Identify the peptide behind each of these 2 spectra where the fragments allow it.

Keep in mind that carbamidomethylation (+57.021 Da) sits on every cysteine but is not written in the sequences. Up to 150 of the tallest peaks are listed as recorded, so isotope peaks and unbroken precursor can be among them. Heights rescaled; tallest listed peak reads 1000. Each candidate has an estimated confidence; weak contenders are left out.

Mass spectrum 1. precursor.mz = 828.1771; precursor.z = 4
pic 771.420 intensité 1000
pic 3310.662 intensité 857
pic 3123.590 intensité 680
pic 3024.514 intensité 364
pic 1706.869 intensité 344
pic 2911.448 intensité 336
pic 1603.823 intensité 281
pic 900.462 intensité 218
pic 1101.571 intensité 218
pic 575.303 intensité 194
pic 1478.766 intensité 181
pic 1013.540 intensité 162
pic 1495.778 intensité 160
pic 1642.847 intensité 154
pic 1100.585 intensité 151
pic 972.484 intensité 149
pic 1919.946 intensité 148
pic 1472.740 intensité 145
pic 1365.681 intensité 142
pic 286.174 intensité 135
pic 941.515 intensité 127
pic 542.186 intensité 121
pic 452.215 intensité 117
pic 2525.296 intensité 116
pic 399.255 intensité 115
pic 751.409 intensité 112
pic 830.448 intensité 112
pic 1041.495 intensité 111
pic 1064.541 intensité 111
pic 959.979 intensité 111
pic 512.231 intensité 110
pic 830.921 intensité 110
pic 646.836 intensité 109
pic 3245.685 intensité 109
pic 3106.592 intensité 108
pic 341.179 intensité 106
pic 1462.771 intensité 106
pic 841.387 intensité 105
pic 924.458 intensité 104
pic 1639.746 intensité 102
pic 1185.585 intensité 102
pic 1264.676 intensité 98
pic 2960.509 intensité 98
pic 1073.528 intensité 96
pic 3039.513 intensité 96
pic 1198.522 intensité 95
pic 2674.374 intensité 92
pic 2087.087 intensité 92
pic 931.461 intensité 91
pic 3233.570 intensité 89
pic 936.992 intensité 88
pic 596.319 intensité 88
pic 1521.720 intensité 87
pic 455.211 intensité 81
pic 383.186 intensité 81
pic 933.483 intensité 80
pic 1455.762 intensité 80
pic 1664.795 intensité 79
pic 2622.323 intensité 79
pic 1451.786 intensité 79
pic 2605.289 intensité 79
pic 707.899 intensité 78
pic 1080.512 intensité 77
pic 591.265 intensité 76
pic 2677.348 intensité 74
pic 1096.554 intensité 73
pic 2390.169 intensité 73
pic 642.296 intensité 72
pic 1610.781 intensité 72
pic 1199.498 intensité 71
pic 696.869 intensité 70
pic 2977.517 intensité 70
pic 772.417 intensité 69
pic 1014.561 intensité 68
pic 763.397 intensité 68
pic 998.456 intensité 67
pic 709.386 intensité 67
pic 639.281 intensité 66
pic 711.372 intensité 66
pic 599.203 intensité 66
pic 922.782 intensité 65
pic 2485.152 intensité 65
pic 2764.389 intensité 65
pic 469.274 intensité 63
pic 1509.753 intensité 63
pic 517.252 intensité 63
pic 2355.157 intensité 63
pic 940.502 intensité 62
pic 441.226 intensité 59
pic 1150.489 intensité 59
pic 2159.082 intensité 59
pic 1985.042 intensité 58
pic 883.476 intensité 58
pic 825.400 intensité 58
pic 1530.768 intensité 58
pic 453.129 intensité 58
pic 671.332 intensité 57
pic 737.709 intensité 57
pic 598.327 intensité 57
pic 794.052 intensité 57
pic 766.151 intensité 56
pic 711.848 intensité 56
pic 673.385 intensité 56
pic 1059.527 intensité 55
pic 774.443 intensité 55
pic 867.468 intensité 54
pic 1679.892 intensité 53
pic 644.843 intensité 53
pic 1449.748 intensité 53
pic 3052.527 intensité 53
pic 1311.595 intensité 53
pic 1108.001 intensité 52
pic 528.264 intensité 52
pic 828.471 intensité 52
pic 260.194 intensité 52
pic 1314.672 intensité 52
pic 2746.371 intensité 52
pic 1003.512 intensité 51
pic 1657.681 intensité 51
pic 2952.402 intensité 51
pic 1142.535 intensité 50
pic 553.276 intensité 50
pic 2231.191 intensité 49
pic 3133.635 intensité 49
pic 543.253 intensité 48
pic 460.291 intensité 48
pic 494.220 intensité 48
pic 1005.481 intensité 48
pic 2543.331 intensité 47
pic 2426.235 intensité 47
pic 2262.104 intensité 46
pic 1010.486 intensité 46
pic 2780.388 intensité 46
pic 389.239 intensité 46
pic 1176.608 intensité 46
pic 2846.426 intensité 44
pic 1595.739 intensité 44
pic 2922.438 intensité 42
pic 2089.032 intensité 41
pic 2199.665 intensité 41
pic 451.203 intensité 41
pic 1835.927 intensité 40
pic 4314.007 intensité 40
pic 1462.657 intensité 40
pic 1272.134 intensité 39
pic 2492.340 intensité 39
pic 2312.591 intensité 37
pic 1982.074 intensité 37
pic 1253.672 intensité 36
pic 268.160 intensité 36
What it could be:
#1 SVVLM[Oxidation]SHLGRPDGIPMPDKYSLEPVADELK: weak, 60%
#2 SVVLMSHLGRPDGIPM[Oxidation]PDKYSLEPVADELK: very weak, 35%
The fragments leave the site open.
From protein: Phosphoglycerate kinase 2 (Pgk2, P09041) | Taxon: Mus musculus | Measured neutral mass: 3308.679 Da
Annotation for the leading candidate: 260.194 y2; 389.239 y3; 575.303 y5; 771.420 y7; 900.462 y8; 1013.540 y9; 1100.585 y10; 1603.823 y14; 1185.585 y21 2+; 2677.348 y24; 2764.389 y25; 2911.448 y26; 3024.514 y27; 3123.590 y28; 286.174 b3; 399.255 b4; 883.476 b8; 940.502 b9; 1365.681 b13; 1478.766 b14; 1706.869 b16; 959.979 b18 2+; 2746.371 y25-H2O; 2960.509 y27-CH4SO; 3106.592 y28-NH3; 268.160 b3-H2O; 1176.608 b11-NH3; 1096.554 b20-H2O 2+; 341.179 internal PDK; 494.220 internal DKYS; 512.231 internal PVADE; 772.417 y7 isotope

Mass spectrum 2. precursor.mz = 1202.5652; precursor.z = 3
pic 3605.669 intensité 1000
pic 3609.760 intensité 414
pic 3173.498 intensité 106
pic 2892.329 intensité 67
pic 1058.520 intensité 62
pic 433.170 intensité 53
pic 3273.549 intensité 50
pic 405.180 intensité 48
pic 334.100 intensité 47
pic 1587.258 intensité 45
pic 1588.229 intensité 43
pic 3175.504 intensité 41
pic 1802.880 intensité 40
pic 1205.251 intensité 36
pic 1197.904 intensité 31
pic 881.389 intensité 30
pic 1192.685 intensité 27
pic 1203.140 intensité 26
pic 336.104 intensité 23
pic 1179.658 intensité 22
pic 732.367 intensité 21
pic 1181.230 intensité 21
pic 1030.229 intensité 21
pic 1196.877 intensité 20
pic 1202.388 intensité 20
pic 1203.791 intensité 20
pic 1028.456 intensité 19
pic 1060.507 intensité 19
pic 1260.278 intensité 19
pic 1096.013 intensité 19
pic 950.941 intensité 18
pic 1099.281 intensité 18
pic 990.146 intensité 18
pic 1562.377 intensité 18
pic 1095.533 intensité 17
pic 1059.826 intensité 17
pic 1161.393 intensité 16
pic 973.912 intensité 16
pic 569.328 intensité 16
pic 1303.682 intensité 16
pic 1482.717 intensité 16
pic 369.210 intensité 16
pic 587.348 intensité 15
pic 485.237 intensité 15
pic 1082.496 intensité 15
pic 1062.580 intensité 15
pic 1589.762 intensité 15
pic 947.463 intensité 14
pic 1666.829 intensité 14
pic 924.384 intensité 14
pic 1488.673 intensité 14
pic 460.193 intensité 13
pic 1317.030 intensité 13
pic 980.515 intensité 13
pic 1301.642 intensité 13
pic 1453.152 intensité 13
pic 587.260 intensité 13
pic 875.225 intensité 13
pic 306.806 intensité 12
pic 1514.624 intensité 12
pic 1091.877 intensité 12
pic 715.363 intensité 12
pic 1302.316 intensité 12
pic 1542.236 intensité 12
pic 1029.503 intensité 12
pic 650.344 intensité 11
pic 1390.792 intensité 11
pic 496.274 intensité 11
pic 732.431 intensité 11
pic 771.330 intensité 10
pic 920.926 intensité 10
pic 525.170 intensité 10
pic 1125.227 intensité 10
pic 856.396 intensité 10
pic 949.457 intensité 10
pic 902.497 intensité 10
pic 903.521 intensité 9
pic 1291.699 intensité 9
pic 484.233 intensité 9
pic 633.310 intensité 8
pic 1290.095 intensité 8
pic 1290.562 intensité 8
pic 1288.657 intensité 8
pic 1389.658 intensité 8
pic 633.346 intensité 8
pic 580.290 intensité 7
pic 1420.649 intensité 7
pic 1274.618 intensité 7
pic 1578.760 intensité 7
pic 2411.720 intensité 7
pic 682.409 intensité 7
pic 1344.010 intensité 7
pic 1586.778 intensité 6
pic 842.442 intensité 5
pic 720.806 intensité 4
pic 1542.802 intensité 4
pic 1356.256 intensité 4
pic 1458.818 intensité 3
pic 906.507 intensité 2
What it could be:
#1 M[Oxidation]GEVPLADSILCDGLTDAFHNYHMGITAENVAK: weak, 60%
Measured neutral mass: 3604.674 Da
Annotation: 902.497 y9; 1802.880 y16; 2892.329 y26; 3173.498 y29; 1587.258 y29 2+; 334.100 b3; 433.170 b4; 1029.503 b10; 1588.229 b29 2+; 715.363 y7-NH3; 950.941 y17-NH3 2+; 1578.760 y29-NH3 2+; 405.180 a4; 1181.230 precursor-CH4SO 3+; 1196.877 precursor-NH3 3+; 3605.669 precursor

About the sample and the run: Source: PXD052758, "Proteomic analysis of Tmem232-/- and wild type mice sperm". This sample is of Mus musculus origin. Proteins were digested with trypsin. These spectra were measured on timsTOF Pro. Where isotope peaks gave a fragment's charge, it was converted to its singly charged m/z.